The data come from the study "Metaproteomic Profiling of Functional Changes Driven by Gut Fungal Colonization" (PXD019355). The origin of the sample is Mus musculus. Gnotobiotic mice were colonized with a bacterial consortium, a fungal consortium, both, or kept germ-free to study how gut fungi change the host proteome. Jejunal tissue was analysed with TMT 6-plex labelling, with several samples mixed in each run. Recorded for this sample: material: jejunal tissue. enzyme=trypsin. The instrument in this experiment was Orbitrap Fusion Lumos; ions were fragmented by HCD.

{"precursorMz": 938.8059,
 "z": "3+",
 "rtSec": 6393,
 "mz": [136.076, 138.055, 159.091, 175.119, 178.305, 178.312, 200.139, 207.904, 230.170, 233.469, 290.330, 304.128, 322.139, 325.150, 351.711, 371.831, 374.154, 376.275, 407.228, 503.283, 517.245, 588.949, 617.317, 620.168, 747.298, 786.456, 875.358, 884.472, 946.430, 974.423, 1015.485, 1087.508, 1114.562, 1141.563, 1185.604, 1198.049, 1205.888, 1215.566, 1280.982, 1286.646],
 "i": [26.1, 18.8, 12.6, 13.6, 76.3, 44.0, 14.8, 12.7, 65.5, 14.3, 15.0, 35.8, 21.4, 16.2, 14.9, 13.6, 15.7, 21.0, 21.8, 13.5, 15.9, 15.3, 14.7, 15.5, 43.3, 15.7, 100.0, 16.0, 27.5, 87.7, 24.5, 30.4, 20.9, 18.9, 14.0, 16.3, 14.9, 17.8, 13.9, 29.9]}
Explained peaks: [(175.119, "y1"), (1015.485, "y9"), (1114.562, "y10"), (1185.604, "y11"), (1286.646, "y12"), (517.245, "b3"), (747.298, "b5"), (875.358, "b6"), (974.423, "b7"), (1087.508, "b8"), (1215.566, "b9"), (946.430, "a7"), (230.170, "whole tag")]
Call: (tmt)-DGDDDQVIQVTITAVNVENAGQQR, probability 0.90
Mods: a TMT 6/10/11-plex tag on the N-terminus
Formula: C113[13C]4H193N34[15N]O45
Matched intensity: 47%
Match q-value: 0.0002
Protein: Microsomal triglyceride transfer protein large subunit (Mttp, O08601)
Taxon: Mus musculus
Precursor neutral mass: 2813.396 Da